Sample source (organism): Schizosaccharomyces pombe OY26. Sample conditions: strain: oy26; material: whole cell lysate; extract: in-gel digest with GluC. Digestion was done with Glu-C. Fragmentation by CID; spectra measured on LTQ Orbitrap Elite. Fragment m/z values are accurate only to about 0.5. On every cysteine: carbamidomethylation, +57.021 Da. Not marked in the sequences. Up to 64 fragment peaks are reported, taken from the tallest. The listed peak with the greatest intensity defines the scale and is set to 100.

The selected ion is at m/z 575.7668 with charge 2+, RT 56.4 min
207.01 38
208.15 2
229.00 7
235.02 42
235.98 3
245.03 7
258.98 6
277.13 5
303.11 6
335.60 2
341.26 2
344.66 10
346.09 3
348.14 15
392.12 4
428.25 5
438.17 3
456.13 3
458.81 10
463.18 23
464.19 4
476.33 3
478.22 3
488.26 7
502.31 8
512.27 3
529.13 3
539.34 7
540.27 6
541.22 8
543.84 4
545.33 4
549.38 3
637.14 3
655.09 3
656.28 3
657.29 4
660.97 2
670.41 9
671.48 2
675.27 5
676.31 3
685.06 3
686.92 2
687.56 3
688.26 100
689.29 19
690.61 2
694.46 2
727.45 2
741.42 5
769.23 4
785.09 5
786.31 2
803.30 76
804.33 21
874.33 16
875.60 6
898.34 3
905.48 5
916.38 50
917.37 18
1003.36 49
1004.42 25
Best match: AYIDPDKAEE
Confidence in the match: confident, 99%
PTMs: none; Formula: C50H75N11O20; Theoretical neutral mass: 1149.5190 Da; Intensity explained: 76%; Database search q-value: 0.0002; From protein: Heat shock protein sti1 homolog (sti1, Q9USI5); Protein positions: 392-401; Stretches of unproven order: A1-Y2, P5-D6, K7-A8
Peak labels: 207.01: a2 | 235.02: b2 | 277.13: y2 | 344.66: y6++ | 348.14: y3 or b3 | 458.81: y8++ | 463.18: b4 | 464.19: b4 M+1 | 476.33: y4 | 657.29: b6-H2O | 675.27: b6 | 676.31: b6 M+1 | 688.26: y6 | 689.29: y6 M+1 | 803.30: y7 | 804.33: y7 M+1 | 874.33: b8 | 898.34: y8-H2O | 916.38: y8 | 917.37: y8 M+1 | 1003.36: b9 | 1004.42: b9 M+1